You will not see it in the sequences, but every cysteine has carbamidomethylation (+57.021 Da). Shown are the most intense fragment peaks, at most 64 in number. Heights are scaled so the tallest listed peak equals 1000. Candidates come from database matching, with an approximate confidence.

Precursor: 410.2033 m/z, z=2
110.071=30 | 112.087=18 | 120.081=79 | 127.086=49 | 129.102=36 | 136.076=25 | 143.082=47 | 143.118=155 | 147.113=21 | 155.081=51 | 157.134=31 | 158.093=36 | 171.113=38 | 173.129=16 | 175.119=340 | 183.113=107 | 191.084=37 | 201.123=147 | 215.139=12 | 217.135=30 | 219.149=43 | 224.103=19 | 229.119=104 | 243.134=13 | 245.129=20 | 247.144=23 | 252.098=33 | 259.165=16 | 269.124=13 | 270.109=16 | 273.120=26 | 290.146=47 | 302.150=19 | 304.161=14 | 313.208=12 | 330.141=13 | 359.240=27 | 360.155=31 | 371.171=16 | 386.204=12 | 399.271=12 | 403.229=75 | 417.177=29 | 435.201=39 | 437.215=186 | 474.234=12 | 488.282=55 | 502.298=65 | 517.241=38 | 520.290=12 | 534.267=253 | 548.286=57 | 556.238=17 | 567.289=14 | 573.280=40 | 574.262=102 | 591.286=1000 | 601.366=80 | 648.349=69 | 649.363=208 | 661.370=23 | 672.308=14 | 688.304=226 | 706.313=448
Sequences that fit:
#1 LDGPFDR: 99%
Mass error: -0.3 ppm
Intensity explained: 68%
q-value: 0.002
Measured neutral mass: 818.392 Da
Residues whose order the peaks leave open: none
Peak assignments:
- y1, 175.119
- y2, 290.146
- y3, 437.215
- y4, 534.267
- y5, 591.286
- y6, 706.313
- b2, 229.119
- y1-NH3, 158.093
- y2-NH3, 273.120
- y4-NH3, 517.241
- y5-H2O, 573.280
- y5-NH3, 574.262
- y6-H2O, 688.304
- a2, 201.123
- internal GP-CO, 127.086
- internal GP, 155.081
- internal PF-CO, 217.135
- internal PF, 245.129
- internal DGP, 270.109
- internal GPF, 302.150
- internal PFD, 360.155
- internal DGPF, 417.177
- imm(R-NH3), 112.087
- imm(F), 120.081

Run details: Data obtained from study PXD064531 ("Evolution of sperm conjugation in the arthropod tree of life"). Sample details: organism: Cuerna striata; material: spermatostyles (pooled from several males); extract: SDS-PAGE gel slice, in-gel tryptic digest; fraction: gel slice 3. Cleaved with trypsin. The instrument in this experiment was Orbitrap Fusion Lumos.